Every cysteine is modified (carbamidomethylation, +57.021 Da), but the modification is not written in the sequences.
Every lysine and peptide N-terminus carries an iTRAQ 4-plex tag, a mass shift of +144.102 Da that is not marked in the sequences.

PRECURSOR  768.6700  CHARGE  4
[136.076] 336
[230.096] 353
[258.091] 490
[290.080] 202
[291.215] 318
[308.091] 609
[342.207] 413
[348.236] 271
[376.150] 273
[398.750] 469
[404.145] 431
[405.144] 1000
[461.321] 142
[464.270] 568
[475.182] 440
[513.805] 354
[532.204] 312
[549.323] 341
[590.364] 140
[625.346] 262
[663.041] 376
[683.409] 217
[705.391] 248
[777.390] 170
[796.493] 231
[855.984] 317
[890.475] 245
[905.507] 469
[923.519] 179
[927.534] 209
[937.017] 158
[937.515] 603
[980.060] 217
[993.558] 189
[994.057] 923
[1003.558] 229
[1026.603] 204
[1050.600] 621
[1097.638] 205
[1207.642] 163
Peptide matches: {"KHEIMVAPDKEYLLIVIQNPCE": "99%"}
Elemental formula: C130[13C]9H227N32[15N]3O38S2
Precursor mass error: -1.7 ppm
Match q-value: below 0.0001
From protein: Dynein light chain roadblock-type 2 (Dynlrb2, Q9DAJ5)
Location: 75-96
Species: Mus musculus
Assigned peaks:
[136.076] 336 [immonium Y]
[230.096] 353 [int. PC-CO]
[258.091] 490 [int. PC]
[290.080] 202 [y2-H2O]
[291.215] 318 [n/a]
[308.091] 609 [y2]
[342.207] 413 [b3++]
[348.236] 271 [n/a]
[376.150] 273 [n/a]
[398.750] 469 [b4++]
[404.145] 431 [n/a]
[405.144] 1000 [y3]
[461.321] 142 [n/a]
[464.270] 568 [b5++]
[475.182] 440 [n/a]
[513.805] 354 [b6++]
[532.204] 312 [n/a]
[549.323] 341 [b7++]
[590.364] 140 [n/a]
[625.346] 262 [b12+++]
[663.041] 376 [b13+++]
[683.409] 217 [b3]
[705.391] 248 [n/a]
[777.390] 170 [int. PDKEY]
[796.493] 231 [b4]
[855.984] 317 [b11++]
[890.475] 245 [int. PDKEYL]
[905.507] 469 [n/a]
[923.519] 179 [n/a]
[927.534] 209 [b5]
[937.017] 158 [n/a]
[937.515] 603 [b12++]
[980.060] 217 [n/a]
[993.558] 189 [n/a]
[994.057] 923 [b13++]
[1003.558] 229 [n/a]
[1026.603] 204 [b6]
[1050.600] 621 [b14++]
[1097.638] 205 [b7]
[1207.642] 163 [n/a]

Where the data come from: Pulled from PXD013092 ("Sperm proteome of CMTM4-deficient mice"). Organism of origin: Mus musculus. Protease used: trypsin. Recorded on Q Exactive.